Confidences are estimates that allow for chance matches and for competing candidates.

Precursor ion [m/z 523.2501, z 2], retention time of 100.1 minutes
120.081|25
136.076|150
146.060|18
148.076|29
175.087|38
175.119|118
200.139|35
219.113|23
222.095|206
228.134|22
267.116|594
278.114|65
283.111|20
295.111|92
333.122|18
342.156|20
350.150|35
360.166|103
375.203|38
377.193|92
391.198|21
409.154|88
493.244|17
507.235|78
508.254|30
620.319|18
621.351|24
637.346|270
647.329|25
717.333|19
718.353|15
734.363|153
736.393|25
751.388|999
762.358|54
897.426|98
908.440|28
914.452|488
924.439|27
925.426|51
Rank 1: MYNLFW[+15.9949]R (90%)
Theoretical neutral mass: 1044.4851 Da; Precursor error: +0.5 ppm; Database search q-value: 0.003; From protein: Sestrin-2 (SESN2, P58004)
Fragment annotation: 751.388 -> y5; 267.116 -> a2; 914.452 -> y6; 637.346 -> y4; 734.363 -> y5-17; 136.076 -> Y immonium; 175.119 -> y1; 360.166 -> y2-17; 897.426 -> y6-17; 377.193 -> y2; 295.111 -> b2; 409.154 -> b3; 507.235 -> y3-17; 278.114 -> YN internal; 375.203 -> NLF internal; 350.150 -> FW[+15.9949] internal; 200.139 -> NL-28 internal; 120.081 -> F immonium; 228.134 -> NL internal; 391.198 -> YNL internal; 620.319 -> y4-17

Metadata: The biological source of the sample is Homo sapiens. Conditions of this sample: strain: HepG2; material: cell lysate; extract: anti-Flag pull-down; time: 24 h after adenovirus. Proteolysis was carried out with trypsin. Acquired on Orbitrap Fusion with HCD.